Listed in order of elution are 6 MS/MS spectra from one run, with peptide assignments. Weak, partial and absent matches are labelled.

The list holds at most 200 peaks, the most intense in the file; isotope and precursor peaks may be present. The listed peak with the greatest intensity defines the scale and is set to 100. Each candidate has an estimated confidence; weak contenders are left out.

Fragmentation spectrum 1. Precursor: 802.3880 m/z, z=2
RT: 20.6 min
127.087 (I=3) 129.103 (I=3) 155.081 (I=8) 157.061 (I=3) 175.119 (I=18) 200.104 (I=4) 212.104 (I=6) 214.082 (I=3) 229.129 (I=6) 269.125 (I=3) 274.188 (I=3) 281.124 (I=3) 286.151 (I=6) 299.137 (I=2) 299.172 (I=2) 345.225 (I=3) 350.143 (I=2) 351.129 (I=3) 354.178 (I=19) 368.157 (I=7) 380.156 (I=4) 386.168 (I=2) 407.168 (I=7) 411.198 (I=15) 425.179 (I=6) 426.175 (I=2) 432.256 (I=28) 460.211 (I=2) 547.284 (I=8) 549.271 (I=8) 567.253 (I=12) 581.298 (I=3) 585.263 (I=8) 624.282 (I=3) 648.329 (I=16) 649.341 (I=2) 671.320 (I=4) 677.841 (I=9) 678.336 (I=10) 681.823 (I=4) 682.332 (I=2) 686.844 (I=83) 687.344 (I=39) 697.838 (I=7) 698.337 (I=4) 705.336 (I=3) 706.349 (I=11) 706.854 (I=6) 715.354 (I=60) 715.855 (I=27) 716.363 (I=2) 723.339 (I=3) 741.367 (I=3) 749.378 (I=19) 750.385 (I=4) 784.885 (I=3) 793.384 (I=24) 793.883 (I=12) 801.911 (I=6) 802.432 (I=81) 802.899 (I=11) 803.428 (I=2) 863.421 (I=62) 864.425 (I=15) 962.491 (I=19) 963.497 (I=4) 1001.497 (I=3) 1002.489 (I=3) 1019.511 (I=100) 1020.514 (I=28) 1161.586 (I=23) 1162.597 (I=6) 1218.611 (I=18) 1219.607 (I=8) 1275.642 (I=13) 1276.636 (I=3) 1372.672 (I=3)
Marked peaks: no ion series assigned
Best candidate: no reliable match
Observed mass: 1602.761 Da

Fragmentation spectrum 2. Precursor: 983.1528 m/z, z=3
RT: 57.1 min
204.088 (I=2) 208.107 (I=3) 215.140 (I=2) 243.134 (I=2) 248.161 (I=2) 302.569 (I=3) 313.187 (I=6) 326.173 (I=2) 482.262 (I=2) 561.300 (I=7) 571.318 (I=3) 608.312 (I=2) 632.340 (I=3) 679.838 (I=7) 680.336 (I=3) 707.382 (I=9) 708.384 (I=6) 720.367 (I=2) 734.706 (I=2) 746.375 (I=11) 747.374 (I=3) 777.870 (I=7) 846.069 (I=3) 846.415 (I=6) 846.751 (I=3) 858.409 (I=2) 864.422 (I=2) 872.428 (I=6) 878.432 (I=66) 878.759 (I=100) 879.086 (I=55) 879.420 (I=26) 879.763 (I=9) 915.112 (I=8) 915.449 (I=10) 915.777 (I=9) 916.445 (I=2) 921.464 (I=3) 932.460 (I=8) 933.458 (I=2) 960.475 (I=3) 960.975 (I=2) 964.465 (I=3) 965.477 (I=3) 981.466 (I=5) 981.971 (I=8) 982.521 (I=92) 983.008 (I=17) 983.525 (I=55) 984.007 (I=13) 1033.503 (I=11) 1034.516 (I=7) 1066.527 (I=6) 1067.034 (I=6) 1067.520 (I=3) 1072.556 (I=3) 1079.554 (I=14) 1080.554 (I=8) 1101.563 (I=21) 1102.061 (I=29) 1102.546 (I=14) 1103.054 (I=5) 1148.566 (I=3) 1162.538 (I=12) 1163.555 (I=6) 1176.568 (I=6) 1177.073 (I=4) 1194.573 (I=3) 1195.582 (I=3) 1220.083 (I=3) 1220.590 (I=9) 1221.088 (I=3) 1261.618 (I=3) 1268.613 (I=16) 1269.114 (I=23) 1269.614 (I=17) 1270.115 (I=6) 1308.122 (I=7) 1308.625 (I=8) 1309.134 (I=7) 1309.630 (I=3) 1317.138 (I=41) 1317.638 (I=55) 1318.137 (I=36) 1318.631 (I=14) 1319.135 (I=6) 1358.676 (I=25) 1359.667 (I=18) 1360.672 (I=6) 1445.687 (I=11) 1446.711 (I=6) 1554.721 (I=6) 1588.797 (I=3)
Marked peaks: 608.312 y5 | 707.382 y6 | 921.464 y8 | 1079.554 y10 | 1194.573 y11 | 858.409 y15^2 | 981.466 y17^2 | 1066.527 y19^2 | 1176.568 y21^2 | 1220.083 y22^2 | 1268.613 y23^2 | 1317.138 y24^2 | 878.432 y24^3 | 313.187 b3 | 1308.122 y24-H2O^2 | 708.384 y6 iso1 | 878.759 y24^3 iso1 | 981.971 y17^2 iso1 | 1067.034 y19^2 iso1 | 1080.554 y10 iso1 | 1177.073 y21^2 iso1 | 1195.582 y11 iso1 | 1220.590 y22^2 iso1 | 1221.088 y22^2 iso2 | 1269.114 y23^2 iso1 | 1269.614 y23^2 iso2 | 1270.115 y23^2 iso3 | 1308.625 y24-H2O^2 iso1 | 1309.134 y24-H2O^2 iso2 | 1309.630 y24-H2O^2 iso3 | 1317.638 y24^2 iso1 | 1318.137 y24^2 iso2 | 1318.631 y24^2 iso3
Best candidate: LAQPPSGYGIFVSRYDDGTVDVFTQGR with an M+2 precursor
P(correct): 0.90
Observed mass: 2946.437 Da (M+2 peak); Stretches of unproven order: L1-Q3, G7-Y8, G9-I10, F11-V12, S13-D16, G18-T19, V20-D21, F23-R27

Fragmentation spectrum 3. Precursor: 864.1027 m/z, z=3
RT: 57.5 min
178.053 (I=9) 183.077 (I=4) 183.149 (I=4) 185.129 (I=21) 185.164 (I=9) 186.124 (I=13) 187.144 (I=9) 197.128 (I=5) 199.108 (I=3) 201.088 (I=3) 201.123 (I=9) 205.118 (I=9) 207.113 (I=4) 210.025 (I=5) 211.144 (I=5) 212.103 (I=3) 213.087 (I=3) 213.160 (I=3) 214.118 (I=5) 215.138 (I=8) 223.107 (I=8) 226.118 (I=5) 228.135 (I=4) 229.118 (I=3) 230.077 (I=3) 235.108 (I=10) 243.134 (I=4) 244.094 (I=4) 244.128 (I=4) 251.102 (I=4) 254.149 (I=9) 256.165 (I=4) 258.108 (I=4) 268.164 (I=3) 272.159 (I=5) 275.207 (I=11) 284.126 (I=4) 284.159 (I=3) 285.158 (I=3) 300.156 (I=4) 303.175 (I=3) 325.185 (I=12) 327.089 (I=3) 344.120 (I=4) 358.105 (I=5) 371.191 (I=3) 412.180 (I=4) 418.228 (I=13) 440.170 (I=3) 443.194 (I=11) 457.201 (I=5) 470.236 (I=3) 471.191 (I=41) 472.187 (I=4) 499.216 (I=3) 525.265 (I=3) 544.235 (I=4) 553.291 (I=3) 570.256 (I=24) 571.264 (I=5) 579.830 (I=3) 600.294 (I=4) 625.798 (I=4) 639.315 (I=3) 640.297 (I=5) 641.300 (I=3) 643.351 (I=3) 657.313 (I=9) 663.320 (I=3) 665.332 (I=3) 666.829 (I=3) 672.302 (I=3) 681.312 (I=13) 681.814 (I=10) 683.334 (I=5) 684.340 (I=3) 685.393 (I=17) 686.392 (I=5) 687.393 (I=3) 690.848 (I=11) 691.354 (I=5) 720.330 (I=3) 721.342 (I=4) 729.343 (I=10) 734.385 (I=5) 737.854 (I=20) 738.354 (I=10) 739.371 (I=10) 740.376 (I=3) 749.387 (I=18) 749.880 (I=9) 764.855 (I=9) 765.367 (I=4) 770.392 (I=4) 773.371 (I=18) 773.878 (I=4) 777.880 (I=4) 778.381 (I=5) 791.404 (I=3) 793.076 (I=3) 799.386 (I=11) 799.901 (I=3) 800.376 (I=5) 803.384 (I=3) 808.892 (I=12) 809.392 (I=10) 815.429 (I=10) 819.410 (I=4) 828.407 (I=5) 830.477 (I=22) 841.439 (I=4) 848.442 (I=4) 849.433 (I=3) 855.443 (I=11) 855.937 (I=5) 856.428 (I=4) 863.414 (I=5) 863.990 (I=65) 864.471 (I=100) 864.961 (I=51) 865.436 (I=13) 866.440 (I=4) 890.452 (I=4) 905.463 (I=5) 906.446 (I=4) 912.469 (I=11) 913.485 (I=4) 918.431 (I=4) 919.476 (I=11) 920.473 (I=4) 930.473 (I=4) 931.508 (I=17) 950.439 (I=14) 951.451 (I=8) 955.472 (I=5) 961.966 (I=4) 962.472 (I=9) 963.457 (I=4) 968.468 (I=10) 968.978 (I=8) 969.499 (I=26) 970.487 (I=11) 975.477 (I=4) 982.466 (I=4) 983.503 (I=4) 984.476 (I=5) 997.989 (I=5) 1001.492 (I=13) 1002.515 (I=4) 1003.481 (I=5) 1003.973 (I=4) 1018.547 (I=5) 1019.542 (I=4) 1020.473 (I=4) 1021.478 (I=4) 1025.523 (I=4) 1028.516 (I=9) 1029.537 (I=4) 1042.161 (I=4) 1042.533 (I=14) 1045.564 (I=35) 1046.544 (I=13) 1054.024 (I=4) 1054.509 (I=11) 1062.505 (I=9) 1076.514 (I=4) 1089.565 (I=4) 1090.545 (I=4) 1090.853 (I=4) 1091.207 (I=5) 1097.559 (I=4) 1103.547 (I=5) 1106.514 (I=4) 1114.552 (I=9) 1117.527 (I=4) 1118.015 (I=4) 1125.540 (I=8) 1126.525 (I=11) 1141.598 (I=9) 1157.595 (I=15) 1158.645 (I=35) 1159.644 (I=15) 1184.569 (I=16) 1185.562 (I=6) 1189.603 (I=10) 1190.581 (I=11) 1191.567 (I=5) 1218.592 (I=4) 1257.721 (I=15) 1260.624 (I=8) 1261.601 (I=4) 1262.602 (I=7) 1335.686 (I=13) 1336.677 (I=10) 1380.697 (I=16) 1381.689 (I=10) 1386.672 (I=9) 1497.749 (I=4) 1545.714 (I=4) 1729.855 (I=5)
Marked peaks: 418.228 y4 | 685.393 y7 | 848.442 y8 | 919.476 y9 | 1018.547 y10 | 300.156 b3 | 799.386 b7 | 600.294 b10^2 | 1001.492 b17^2 | 808.892 y15-H2O^2 | 1021.478 b18-NH3^2 | 272.159 a3 | 686.392 y7 iso1 | 687.393 y7 iso2 | 809.392 y15-H2O^2 iso1 | 920.473 y9 iso1 | 1019.542 y10 iso1
Best candidate: VAEWLEARDEVSWVAYPGLPSSK with an M+1 precursor
P(correct): 0.45
Runners-up: another sequence or form, 0.55
Observed mass: 2589.286 Da (M+1 peak)

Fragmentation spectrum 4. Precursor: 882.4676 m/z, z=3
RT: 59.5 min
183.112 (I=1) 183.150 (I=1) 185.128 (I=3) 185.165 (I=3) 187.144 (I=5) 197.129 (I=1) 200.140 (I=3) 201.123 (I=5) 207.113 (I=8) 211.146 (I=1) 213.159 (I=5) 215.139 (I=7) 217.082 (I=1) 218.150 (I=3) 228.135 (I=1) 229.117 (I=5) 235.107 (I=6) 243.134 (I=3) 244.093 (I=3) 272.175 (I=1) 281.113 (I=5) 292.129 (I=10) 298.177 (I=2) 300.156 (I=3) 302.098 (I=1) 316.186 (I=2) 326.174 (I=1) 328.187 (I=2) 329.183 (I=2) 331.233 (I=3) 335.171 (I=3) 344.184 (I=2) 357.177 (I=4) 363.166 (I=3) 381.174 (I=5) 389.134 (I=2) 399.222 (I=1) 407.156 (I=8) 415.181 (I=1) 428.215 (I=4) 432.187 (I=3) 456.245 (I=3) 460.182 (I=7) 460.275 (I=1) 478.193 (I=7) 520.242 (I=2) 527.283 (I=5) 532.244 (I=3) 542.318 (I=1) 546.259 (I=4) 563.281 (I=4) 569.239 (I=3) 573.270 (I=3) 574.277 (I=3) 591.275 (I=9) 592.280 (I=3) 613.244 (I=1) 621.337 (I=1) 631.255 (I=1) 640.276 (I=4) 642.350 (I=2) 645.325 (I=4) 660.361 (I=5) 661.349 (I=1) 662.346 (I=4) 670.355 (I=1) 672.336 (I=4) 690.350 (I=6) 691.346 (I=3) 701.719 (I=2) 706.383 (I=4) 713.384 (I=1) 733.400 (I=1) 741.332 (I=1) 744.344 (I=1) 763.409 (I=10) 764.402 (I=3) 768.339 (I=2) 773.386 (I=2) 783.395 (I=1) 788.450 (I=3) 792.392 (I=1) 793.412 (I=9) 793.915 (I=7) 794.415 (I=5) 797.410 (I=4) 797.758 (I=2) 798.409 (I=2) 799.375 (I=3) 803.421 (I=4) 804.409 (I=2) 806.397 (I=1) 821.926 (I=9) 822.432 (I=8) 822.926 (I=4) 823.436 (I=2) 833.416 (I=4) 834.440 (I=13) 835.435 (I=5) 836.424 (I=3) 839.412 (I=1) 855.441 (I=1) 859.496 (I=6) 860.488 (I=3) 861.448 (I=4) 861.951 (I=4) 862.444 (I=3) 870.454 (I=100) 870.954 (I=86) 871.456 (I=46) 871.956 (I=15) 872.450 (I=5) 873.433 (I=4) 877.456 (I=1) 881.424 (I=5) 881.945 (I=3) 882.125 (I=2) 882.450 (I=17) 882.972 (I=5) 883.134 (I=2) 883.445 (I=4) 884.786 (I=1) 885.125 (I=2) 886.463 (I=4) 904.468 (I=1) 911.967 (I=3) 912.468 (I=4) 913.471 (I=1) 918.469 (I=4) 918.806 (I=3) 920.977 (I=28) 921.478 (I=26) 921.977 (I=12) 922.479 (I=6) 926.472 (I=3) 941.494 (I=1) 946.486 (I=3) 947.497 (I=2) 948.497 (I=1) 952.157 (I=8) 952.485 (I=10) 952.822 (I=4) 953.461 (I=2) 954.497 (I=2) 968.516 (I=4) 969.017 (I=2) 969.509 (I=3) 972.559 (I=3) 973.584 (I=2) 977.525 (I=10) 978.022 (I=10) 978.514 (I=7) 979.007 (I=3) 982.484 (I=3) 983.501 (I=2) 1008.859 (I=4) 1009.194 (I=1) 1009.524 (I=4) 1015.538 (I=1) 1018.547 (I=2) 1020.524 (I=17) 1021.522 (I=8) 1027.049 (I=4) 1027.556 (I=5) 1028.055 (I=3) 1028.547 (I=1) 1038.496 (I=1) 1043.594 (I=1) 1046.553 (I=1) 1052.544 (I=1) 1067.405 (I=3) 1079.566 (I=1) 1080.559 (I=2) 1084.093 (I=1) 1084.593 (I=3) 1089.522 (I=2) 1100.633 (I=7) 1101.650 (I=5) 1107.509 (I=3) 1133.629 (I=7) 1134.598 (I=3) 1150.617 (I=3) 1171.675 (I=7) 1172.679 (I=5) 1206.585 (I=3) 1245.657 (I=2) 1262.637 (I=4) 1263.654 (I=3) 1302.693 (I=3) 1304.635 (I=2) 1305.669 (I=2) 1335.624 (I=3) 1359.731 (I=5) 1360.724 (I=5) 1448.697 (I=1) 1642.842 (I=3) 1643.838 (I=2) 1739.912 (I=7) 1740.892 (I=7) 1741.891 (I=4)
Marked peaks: 218.150 y2 | 331.233 y3 | 460.275 y4 | 660.361 y6 | 788.450 y7 | 859.496 y8 | 972.559 y9 | 1043.594 y10 | 1100.633 y11 | 1171.675 y12 | 1302.693 y13 | 1359.731 y14 | 793.412 y16^2 | 1642.842 y17 | 821.926 y17^2 | 1739.912 y18 | 870.454 y18^2 | 920.977 y19^2 | 977.525 y20^2 | 1027.049 y21^2 | 235.107 b2 | 292.129 b3 | 363.166 b4 | 478.193 b5 | 591.275 b6 | 690.350 b7 | 803.421 b8 | 904.468 b9 | 200.140 y2-H2O | 201.123 y2-NH3 | 642.350 y6-H2O | 861.448 y18-H2O^2 | 911.967 y19-H2O^2 | 912.468 y19-NH3^2 | 968.516 y20-H2O^2 | 1018.547 y21-NH3^2 | 460.182 b5-H2O | 573.270 b6-H2O | 672.336 b7-H2O | 886.463 b9-H2O | 207.113 a2 | 335.171 a4 | 563.281 a6 | 662.346 a7 | 185.128 int AI | 185.165 int LV-CO | 187.144 int LT-CO | 197.129 int LT-H2O | 213.159 int LV | 215.139 int LT | 229.117 int DL | 243.134 int EL | 244.093 int GAD | 300.156 int ADL | 328.187 int DLV | 329.183 int KAE | 357.177 int GADL | 381.174 int PGPE | 399.222 int ADLV | 407.156 int YGAD | 569.239 int PGPEGM | 574.277 b6-H2O iso1 | 592.280 b6 iso1 | 793.915 y16^2 iso1 | 794.415 y16^2 iso2 | 822.432 y17^2 iso1 | 822.926 y17^2 iso2 | 861.951 y18-H2O^2 iso1 | 870.954 y18^2 iso1 | 871.456 y18^2 iso2 | 871.956 y18^2 iso3 | 921.478 y19^2 iso1 | 921.977 y19^2 iso2 | 922.479 y19^2 iso3 | 969.017 y20-H2O^2 iso1 | 978.022 y20^2 iso1 | 1027.556 y21^2 iso1 | 1028.055 y21^2 iso2 | 1172.679 y12 iso1 | 1360.724 y14 iso1 | 1643.838 y17 iso1
Best candidate: AYGADLVLTPGPEGMAGAIAKAEELAK with an M+2 precursor
P(correct): 0.99
Observed mass: 2644.381 Da (M+2 peak); Stretches of unproven order: A1-Y2, P12-E13, A22-E23, A26-K27

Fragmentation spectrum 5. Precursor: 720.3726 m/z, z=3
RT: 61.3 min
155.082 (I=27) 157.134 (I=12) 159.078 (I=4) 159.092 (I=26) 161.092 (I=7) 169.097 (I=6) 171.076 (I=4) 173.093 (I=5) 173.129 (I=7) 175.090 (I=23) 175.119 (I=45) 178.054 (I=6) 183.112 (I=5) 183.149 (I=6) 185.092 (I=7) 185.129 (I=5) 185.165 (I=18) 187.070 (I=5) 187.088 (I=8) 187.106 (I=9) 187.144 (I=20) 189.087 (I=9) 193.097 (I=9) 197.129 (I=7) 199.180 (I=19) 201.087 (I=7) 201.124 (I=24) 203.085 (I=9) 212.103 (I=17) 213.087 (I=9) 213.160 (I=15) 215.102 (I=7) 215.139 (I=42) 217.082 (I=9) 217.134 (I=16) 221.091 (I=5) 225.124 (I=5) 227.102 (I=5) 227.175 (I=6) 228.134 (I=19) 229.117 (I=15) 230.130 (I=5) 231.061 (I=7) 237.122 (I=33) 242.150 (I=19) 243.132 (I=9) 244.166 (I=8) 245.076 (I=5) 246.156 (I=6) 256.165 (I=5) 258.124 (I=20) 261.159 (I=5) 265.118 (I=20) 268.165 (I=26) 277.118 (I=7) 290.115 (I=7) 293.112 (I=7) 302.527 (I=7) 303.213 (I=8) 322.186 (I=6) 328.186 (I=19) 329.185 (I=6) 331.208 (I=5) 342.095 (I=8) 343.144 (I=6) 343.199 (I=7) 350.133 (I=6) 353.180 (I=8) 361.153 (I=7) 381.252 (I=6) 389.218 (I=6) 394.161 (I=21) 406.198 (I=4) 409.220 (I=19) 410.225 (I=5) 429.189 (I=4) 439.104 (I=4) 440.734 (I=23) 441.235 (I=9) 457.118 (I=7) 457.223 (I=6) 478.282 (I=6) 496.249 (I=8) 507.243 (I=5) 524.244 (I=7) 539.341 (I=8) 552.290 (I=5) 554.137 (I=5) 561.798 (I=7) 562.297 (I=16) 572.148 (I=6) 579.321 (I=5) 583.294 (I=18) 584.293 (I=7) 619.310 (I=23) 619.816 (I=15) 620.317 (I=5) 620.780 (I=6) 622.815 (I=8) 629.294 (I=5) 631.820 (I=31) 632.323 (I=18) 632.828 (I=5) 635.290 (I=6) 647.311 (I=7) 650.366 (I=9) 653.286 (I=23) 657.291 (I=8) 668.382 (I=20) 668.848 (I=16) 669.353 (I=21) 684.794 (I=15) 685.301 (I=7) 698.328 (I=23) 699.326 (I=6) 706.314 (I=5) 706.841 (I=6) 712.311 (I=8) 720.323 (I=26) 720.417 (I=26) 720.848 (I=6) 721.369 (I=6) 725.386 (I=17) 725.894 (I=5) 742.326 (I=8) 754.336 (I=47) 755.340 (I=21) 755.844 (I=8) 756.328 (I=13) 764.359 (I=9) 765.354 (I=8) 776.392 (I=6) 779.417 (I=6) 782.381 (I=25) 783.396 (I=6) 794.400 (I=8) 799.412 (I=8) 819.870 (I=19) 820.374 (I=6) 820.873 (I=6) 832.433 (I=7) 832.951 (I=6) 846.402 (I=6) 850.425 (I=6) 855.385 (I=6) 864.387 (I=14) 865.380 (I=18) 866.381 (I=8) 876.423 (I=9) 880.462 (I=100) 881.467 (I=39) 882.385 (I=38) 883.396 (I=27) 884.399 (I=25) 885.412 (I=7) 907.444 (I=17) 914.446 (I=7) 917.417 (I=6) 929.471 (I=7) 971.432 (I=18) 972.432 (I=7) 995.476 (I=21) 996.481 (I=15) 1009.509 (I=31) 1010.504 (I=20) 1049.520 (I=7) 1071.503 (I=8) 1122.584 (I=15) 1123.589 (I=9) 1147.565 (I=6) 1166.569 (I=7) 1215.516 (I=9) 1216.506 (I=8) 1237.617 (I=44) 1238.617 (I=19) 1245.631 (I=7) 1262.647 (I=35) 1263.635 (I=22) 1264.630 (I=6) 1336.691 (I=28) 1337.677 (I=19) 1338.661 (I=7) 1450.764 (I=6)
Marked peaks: 175.119 y1 | 246.156 y2 | 409.220 y3 | 524.244 y4 | 653.286 y5 | 754.336 y6 | 882.385 y7 | 995.476 y8 | 583.294 y10^2 | 1262.647 y11 | 631.820 y11^2 | 265.118 b2 | 394.161 b3 | 507.243 b4 | 782.381 b6 | 1049.520 b9 | 864.387 y7-H2O | 1147.565 y10-H2O | 622.815 y11-H2O^2 | 764.359 b6-H2O | 237.122 a2 | 268.165 int IPG | 343.199 int LQT | 350.133 int DYA | 381.252 int IPGL | 389.218 int LQF | 406.198 int YEL | 410.225 y3 iso1 | 632.323 y11^2 iso1 | 632.828 y11^2 iso2 | 755.340 y6 iso1 | 883.396 y7 iso1 | 884.399 y7 iso2 | 996.481 y8 iso1
Best candidate: TYELQFIPGLLQTEDYAR with an M+2 precursor
P(correct): 0.99
Observed mass: 2158.096 Da (M+2 peak); Stretches of unproven order: T1-Y2, Q5-F6

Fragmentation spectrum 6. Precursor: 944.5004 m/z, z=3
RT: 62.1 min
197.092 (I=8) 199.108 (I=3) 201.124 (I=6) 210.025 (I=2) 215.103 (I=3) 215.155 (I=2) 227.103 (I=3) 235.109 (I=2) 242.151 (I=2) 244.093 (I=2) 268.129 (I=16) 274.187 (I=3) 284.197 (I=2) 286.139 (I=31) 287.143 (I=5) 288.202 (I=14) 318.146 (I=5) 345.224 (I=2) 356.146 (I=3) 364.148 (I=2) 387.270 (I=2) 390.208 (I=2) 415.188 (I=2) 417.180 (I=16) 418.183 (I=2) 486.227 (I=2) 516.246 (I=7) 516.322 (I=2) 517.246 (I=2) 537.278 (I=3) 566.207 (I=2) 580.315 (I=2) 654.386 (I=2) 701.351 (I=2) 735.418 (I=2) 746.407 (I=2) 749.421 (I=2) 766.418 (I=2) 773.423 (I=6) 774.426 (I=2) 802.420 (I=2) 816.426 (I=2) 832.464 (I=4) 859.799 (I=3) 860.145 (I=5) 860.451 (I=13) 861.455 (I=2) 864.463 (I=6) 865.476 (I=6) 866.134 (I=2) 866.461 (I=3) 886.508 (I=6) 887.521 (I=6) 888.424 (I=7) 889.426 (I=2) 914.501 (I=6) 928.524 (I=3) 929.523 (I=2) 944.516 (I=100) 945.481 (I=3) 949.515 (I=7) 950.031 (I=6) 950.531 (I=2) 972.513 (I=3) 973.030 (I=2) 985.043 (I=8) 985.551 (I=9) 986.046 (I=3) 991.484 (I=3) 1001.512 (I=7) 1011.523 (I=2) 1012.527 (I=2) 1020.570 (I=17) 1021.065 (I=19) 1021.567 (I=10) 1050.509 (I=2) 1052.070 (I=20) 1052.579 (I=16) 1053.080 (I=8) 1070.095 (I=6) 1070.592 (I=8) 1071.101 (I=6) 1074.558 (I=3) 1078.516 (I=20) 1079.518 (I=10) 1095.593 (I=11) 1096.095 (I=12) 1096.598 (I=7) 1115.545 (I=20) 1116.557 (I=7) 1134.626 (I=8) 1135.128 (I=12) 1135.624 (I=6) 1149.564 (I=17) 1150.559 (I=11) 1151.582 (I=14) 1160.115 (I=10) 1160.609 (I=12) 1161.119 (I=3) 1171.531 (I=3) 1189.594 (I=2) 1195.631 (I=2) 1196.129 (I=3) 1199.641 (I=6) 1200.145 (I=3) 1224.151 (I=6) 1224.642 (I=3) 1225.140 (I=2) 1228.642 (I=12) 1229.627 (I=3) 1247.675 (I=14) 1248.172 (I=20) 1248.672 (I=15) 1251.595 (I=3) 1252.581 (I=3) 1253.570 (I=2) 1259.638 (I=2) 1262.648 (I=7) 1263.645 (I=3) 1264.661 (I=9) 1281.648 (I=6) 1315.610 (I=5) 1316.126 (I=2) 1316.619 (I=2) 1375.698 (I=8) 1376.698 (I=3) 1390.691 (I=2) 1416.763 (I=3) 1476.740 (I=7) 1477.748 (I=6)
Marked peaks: 288.202 y2 | 580.315 y11^2 | 864.463 y17^2 | 949.515 y19^2 | 985.043 y20^2 | 1020.570 y21^2 | 1070.095 y22^2 | 1134.626 y23^2 | 1247.675 y25^2 | 235.109 b2 | 318.146 b3-H2O | 1262.648 b26-H2O^2 | 985.551 y20^2 iso1 | 986.046 y20^2 iso2 | 1021.065 y21^2 iso1 | 1021.567 y21^2 iso2 | 1070.592 y22^2 iso1 | 1071.101 y22^2 iso2 | 1135.128 y23^2 iso1 | 1135.624 y23^2 iso2 | 1248.172 y25^2 iso1 | 1248.672 y25^2 iso2
Best candidate: FSTPEEVAAAVVLLAGDRSGNITGADLR with an M+2 precursor
P(correct): 0.90
Observed mass: 2830.479 Da (M+2 peak); Stretches of unproven order: F1-S2, P4-E5, A10-V11, V12-D17, R18-D26, L27-R28

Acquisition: Sample source (organism): Frankia alni. Pellets lysed in LDS buffer with bead-beating, short SDS-PAGE, single-band in-gel reduction, iodoacetamide alkylation and trypsin digestion. NanoLC C18 60 min gradient on a Q Exactive HF, Top20 data-dependent acquisition, spectral counting. The sample: strain: ACN14a. The protein sample was treated with trypsin for digestion. The experiment used Q Exactive HF as its mass spectrometer.